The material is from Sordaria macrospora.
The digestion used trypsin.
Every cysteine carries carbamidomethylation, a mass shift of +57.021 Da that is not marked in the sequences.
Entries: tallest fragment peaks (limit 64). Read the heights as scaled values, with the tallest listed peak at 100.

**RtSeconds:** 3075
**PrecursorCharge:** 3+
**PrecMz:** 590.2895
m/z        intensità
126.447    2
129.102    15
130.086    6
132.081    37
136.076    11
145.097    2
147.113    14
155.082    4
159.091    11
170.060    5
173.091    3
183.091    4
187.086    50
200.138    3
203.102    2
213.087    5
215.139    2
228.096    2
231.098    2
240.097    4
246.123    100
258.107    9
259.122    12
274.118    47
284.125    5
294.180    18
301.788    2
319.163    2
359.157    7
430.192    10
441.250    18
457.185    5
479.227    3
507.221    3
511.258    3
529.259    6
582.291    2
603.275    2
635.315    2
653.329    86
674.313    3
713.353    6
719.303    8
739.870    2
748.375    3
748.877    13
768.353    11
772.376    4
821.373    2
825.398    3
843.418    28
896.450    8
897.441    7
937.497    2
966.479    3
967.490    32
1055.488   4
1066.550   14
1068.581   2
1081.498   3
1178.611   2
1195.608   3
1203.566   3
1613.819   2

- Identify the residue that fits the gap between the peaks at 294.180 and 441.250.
  Difference 147.070, in line with phenylalanine (F) (residue mass 147.068).

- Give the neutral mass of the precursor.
  1767.847 Da [(m/z − 1.00728) × 3].

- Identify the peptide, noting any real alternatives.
  SWATEQVAKDPDFFK, very strong, 98%

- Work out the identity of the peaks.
  129.102 is y1-18, 130.086 is y1-17, 145.097 is AT-28 internal, 147.113 is y1, 155.082 is AT-18 internal, 159.091 is immonium W, 173.091 is AT internal, 200.138 is AK internal, 203.102 is TE-28 internal, 213.087 is DP internal, 231.098 is TE internal, 240.097 is EQ-18 internal, 246.123 is a2, 258.107 is EQ internal, 274.118 is b2, 294.180 is y2, 359.157 is TEQ internal, 430.192 is ATEQ internal, 441.250 is y3, 507.221 is PDFF internal, 635.315 is y5-18, 653.329 is y5, 748.375 is y13(2+), 768.353 is y6, 896.450 is y7, 967.490 is y8, 1066.550 is y9

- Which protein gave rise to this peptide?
  Carbonic anhydrase (cas2, C1L336), residues 86 to 100.